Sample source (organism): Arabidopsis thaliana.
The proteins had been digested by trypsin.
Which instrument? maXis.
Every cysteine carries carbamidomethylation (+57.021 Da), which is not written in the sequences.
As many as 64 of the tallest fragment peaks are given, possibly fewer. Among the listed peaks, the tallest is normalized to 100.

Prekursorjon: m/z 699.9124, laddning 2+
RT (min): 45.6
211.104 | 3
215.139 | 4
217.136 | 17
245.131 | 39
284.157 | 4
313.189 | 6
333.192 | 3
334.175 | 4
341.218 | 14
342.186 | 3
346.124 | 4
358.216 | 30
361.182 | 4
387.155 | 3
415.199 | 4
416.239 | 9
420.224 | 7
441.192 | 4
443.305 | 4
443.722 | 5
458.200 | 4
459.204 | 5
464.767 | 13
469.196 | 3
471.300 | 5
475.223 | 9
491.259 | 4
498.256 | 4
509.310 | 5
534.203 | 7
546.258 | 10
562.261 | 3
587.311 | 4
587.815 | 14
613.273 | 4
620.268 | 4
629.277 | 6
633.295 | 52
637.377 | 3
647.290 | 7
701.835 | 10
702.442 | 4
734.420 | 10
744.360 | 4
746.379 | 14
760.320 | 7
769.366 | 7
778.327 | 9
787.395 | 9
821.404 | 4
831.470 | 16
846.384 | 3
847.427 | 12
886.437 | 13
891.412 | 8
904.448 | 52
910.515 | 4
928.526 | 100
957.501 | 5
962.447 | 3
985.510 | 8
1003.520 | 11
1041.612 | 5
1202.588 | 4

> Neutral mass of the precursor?
Neutral mass: 1397.810 Da; formula: (m/z − 1.00728) × 2.

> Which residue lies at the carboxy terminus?
K, lysine.

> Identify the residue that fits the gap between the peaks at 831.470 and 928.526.
Difference 97.056, in line with proline (P) (residue mass 97.053).

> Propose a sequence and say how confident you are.
1. LMLLPPPQPAPPK: firm, 99%

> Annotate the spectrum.
217.136 a_2; 245.131 b_2; 341.218 y_3; 358.216 b_3; 416.239 y_8^2+; 420.224 int(PPPQ); 443.305 a_4; 464.767 y_9^2+; 471.300 b_4; 491.259 int(PPQPA); 509.310 y_5; 734.420 y_7; 831.470 y_8; 928.526 y_9; 1041.612 y_10
Likely interfering peptide: MISTSEEIAQVGTISANGER/3 at m/z 698.34, with 361.182 y_3; 475.223 y_4; 633.295 y_6; 746.379 y_7; 778.327 b_7; 847.427 y_8; 891.412 b_8; 904.448 y_9; 962.447 b_9; 1003.520 y_10